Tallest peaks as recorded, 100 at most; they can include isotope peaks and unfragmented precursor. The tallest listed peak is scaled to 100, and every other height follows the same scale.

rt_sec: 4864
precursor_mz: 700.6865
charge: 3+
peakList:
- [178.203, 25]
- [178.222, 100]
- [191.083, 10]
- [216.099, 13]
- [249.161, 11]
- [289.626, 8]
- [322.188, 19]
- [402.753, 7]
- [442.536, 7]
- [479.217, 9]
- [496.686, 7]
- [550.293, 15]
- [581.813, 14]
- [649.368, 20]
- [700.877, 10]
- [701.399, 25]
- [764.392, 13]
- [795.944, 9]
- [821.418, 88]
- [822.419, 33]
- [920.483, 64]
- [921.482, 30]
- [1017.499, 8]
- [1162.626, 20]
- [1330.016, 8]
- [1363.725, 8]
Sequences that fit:
#1 MSQYLDSLK(+114.04)VGDVVEFR | 99%
Mods: a diglycine remnant of ubiquitin on K9
Protein match: NADH-cytochrome b5 reductase 1 (CYB5R1, Q9UHQ9)
Residues: 131-147
Taxon: Homo sapiens
Assigned peaks:
m/z 191.083: a2+
m/z 216.099: internal SQ
m/z 322.188: y2+
m/z 479.217: internal YLDS
m/z 550.293: y4+
m/z 581.813: y9++
m/z 649.368: y5+
m/z 764.392: y6+
m/z 795.944: y13++
m/z 821.418: y7+
m/z 822.419: y7+ isotope
m/z 920.483: y8+
m/z 921.482: y8+ isotope
m/z 1162.626: y9+

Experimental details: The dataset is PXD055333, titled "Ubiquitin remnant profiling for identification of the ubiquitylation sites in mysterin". Sample: Homo sapiens. The sample: strain: HEK293T; material: cells; genotype: mysterin ATPase mutant (K2426A/K2775A) overexpression; extract: K-ε-GG ubiquitin remnant peptide enrichment. Digestion was done with trypsin. Instrument and fragmentation method: Orbitrap Fusion Lumos, HCD.